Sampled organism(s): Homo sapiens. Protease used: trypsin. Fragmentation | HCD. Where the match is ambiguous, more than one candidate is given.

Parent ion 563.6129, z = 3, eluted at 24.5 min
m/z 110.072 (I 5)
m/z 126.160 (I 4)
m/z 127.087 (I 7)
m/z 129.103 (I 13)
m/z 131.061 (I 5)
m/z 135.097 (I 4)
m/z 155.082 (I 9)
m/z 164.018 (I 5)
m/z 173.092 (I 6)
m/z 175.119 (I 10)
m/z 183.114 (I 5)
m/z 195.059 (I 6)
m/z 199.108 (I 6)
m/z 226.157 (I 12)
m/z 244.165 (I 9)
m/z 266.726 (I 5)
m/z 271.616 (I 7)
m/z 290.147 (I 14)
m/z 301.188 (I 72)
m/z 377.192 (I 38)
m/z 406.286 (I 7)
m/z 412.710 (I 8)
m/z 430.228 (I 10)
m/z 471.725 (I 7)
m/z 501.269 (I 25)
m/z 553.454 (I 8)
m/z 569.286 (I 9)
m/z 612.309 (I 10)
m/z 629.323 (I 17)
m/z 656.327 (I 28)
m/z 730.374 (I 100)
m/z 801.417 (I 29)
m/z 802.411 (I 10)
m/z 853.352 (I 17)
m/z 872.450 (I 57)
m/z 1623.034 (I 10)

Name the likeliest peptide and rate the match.
* PSKEEVM[Oxidation]AATQAEGPK | 0.99

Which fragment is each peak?
127.087 = GP-CO internal, 129.103 = y1-H2O, 155.082 = GP internal, 173.092 = AT internal, 226.157 = y2-H2O, 244.165 = y2, 301.188 = y3, 430.228 = y4, 501.269 = y5, 612.309 = y6-NH3, 629.323 = y6, 730.374 = y7, 801.417 = y8, 872.450 = y9

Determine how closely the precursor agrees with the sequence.
Calculation gives m/z 563.6102, hence an error of +4.8 ppm.

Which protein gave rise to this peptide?
Peptidylprolyl isomerase domain and WD repeat-containing protein 1 (PPWD1, Q96BP3), residues 473 to 488.